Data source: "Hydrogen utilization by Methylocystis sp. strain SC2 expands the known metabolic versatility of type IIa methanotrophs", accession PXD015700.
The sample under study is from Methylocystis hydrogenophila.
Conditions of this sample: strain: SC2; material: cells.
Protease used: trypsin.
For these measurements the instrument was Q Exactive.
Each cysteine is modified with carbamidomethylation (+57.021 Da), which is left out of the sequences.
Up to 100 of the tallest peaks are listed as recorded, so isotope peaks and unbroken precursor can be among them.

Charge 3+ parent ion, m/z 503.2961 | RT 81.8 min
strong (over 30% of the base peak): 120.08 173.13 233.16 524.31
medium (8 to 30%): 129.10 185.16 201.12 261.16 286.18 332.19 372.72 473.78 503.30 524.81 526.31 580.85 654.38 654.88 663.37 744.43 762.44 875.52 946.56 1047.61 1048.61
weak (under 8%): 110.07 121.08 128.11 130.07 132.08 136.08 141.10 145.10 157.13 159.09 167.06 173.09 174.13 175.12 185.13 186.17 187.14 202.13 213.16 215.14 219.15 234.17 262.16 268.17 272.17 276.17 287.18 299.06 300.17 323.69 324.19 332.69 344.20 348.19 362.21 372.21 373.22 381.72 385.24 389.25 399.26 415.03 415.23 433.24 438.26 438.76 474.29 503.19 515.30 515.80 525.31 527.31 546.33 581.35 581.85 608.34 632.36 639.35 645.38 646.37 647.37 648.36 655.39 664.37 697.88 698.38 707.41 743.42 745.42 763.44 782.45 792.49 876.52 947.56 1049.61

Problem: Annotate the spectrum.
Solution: 173.13 (a2), 524.31 (y9++), 120.08 (Imm-F), 233.16 (internal FI-CO), 663.37 (y5), 654.38 (y11++), 201.12 (b2), 1047.61 (y9), 372.72 (y6-H2O++), 762.44 (y6), 526.31 (y4), 524.81 (y9++ iso1), 654.88 (y11++ iso1), 503.30 (precursor+++), 580.85 (y10++), 473.78 (y8++), 744.43 (y6-H2O), 875.52 (y7), 261.16 (internal FI), 946.56 (y8), 286.18 (internal ITA), 185.16 (internal LV-CO), 1048.61 (y9 iso1), 332.19 (y5++), 438.26 (y7++), 664.37 (y5 iso1), 175.12 (y1), 174.13 (a2 iso1), 110.07 (Imm-H), 763.44 (y6 iso1), 234.17 (internal FI-CO iso1), 581.35 (y10++ iso1), 173.09 (internal TA), 655.39 (y11++ iso2), 373.22 (y6-H2O++ iso1), 389.25 (y3), 433.24 (internal FITA), 525.31 (y9++ iso2), 381.72 (y6++), 947.56 (y8 iso1), 474.29 (y8++ iso1), 348.19 (b3), 362.21 (internal FIT), 876.52 (y7 iso1), 645.38 (y11-H2O++), 145.10 (internal TA-CO), 344.20 (internal FIT-H2O), 276.17 (y2), 527.31 (y4 iso1), 213.16 (internal LV), 287.18 (internal ITA iso1), 268.17 (internal ITA-H2O), 187.14 (internal IT-CO), 385.24 (internal TALV), 438.76 (y7++ iso1), 121.08 (Imm-F iso1), 1049.61 (y9 iso2), 215.14 (internal IT), 202.13 (b2 iso1), 399.26 (internal ITAL), 157.13 (internal AL-CO), 515.80 (y9-H2O++ iso1), 185.13 (internal AL), 581.85 (y10++ iso2), 515.30 (y9-H2O++), 332.69 (y5++ iso1), 262.16 (internal FI iso1)

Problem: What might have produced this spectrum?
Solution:
  TVFITALVHHLTR: almost certain

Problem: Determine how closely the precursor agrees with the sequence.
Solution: The error is -0.4 ppm relative to the theoretical m/z of 503.2963.

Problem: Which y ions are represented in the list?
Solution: y1, y2, y3, y4, y5, y6, y7, y8, y9, y10 and y11.

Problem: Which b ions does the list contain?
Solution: b2 and b3.